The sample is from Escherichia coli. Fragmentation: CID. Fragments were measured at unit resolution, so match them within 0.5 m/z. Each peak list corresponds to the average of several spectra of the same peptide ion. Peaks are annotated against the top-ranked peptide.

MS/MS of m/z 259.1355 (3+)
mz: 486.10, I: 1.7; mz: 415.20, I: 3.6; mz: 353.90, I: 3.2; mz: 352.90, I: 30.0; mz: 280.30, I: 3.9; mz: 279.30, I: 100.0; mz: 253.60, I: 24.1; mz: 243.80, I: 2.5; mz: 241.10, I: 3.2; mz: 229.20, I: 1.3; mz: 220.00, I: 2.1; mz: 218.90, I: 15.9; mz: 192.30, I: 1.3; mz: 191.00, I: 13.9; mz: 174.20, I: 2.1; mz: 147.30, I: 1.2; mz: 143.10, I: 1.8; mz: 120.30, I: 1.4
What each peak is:
- a2+, 191.00
- b2+, 218.90
- y4++, 243.80
- y5++, 279.30
- y6++, 352.90
- y3+, 415.20
Candidates:
1. AFAAMHK | confident
Calculated mass: 774.3847 Da
Share of listed intensity explained: 78%
Bonds covered: 4 of 6
Residues the ladder does not order: M5-K7